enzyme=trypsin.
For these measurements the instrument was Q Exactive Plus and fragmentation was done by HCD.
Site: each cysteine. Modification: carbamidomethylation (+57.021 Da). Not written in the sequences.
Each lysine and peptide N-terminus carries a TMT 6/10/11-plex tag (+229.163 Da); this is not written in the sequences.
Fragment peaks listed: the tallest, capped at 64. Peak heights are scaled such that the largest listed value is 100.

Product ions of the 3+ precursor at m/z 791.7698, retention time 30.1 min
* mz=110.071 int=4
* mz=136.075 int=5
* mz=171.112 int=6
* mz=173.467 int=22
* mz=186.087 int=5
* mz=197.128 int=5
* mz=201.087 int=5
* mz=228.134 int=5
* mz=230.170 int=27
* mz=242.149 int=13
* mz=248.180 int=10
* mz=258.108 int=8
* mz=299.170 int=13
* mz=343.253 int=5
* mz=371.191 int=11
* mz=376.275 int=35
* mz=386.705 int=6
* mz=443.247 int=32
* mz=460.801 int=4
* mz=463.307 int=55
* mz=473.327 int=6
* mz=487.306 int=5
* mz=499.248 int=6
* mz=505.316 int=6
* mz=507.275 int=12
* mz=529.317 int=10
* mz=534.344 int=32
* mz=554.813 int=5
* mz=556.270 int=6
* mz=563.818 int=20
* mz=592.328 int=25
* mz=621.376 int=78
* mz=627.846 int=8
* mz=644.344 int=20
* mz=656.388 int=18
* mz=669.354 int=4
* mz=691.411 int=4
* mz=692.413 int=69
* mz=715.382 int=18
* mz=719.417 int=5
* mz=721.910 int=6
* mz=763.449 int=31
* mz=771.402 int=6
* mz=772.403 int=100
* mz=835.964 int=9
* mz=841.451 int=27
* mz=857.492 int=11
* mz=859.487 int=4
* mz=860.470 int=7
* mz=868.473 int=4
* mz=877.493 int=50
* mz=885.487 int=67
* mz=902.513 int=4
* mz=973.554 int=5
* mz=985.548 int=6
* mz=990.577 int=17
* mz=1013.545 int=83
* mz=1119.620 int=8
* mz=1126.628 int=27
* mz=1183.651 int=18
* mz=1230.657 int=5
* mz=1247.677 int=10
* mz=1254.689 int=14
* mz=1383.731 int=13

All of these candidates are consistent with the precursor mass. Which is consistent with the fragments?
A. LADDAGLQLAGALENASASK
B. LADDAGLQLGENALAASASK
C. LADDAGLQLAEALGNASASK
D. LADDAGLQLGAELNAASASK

D: LADDAGLQLGAELNAASASK. Per candidate, the matched b and y ions number 16 for A, 16 for B, 14 for C and 21 for D.

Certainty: 99%
Fragment assignments: b6 at 772.403, b8 at 1013.545, y4 at 621.376, y5 at 692.413, b7 at 885.487, y2 at 463.307, y7 at 877.493, y1 at 376.275, y3 at 534.344, y6 at 763.449, cleaved tag at 230.170, b9 at 1126.628, b4 at 644.344, b5 at 715.382, b10 at 1183.651, y8 at 990.577, b11 at 1254.689, b12 at 1383.731, internal LQ at 242.149, internal GLQ at 299.170, a7 at 857.492, internal LGAE at 371.191, y11 at 1247.677, b3 at 529.317, y9 at 1119.620, internal GAE at 258.108, y7-17 at 860.470, internal GL at 171.112, a8 at 985.548, internal AE at 201.087, y11-17 at 1230.657, y8-17 at 973.554, b1 at 343.253, internal LN at 228.134, internal NA at 186.087, y7-18 at 859.487